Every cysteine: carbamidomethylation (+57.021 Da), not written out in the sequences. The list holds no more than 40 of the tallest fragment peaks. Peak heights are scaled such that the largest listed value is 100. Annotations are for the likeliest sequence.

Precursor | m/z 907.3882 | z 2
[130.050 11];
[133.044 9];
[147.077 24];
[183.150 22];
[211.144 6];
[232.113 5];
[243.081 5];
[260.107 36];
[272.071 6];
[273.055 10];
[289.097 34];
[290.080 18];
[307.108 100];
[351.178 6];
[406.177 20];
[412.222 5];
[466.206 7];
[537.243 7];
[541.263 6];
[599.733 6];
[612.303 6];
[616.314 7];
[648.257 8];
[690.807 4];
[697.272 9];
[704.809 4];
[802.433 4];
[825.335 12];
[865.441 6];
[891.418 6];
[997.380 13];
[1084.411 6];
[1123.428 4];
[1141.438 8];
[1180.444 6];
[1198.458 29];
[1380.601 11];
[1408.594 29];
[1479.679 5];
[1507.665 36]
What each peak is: 130.050 (y1-NH3) | 133.044 (imm. C(cam)) | 147.077 (y1) | 183.150 (int(PI-CO)) | 211.144 (int(PI)) | 232.113 (int(VC-CO)) | 260.107 (int(VC)) | 289.097 (y2-H2O) | 290.080 (y2-NH3) | 307.108 (y2) | 351.178 (b4) | 406.177 (y3) | 466.206 (b5) | 537.243 (b6) | 599.733 (b13++) | 616.314 (y5) | 648.257 (b14++) | 697.272 (b7) | 825.335 (b8) | 997.380 (b10) | 1084.411 (b11) | 1123.428 (b12-H2O) | 1141.438 (b12) | 1180.444 (b13-H2O) | 1198.458 (b13) | 1380.601 (a15) | 1408.594 (b15) | 1507.665 (b16)
Top candidate: HGGVDACQGDSGGPIVCQ
Match probability: 0.99
Theoretical neutral mass: 1812.7519 Da
Bonds covered: 13 of 17
Specificity: one end was not made by the enzyme
Stretches of unproven order: H1-V4, G9-D10

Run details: Species sampled: Nematostella vectensis. Sample details: material: whole polyps (3 females pooled); strain: North Carolina population; treatment: control (20 °C, normal conditions). enzyme=trypsin. MS2 spectra: HCD, acquired on Q Exactive.